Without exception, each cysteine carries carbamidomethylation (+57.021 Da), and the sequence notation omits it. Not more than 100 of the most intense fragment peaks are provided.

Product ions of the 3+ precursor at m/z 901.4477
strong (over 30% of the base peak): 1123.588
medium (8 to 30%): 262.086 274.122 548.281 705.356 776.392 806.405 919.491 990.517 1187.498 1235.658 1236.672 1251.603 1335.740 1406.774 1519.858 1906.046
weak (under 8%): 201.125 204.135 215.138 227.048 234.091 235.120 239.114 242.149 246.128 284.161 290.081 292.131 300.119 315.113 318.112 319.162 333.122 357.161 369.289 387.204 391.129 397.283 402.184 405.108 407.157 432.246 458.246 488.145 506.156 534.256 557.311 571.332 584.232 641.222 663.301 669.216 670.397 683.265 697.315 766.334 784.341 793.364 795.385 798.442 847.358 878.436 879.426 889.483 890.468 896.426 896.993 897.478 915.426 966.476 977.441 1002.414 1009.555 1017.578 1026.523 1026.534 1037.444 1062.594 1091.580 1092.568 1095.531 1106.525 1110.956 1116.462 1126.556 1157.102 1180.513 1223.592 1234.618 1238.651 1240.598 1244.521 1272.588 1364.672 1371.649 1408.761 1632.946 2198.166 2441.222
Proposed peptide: TCEDYQLCIIAVLPHILDTGASGR - 0.99
Modifications: only the fixed ones; Protein: Protein disulfide-isomerase A6 (pdia6, Q803F3); Position in protein: 290-313; Measured neutral mass: 2701.321 Da; Order not fixed by the main ion series: T1-C2, T19-R24
Annotated peaks:
- 234.091: a2
- 235.120: internal PH
- 242.149: internal QL
- 246.128: internal LC-CO
- 262.086: b2
- 274.122: internal LC
- 290.081: internal CE
- 292.131: internal YQ
- 387.204: internal LCI
- 391.129: b3
- 397.283: internal IIAV
- 402.184: internal QLC
- 405.108: internal CED
- 407.157: internal DYQ
- 458.246: internal CIIA
- 488.145: b4-H2O
- 506.156: b4
- 548.281: y6
- 641.222: a5
- 663.301: y7
- 669.216: b5
- 776.392: y8
- 889.483: y9
- 896.993: y17++
- 1026.534: y10
- 1123.588: y11
- 1236.672: y12
- 1335.740: y13
- 1406.774: y14
- 1519.858: y15
- 1632.946: y16
- 1906.046: y18

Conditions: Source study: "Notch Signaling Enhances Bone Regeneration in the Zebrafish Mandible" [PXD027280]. This sample is of Danio rerio origin. Sample conditions: material: regenerating mandible tissue. The digestion used trypsin. MS instrument: Q Exactive HF. The software merged each recognised isotope cluster into one peak at charge 1.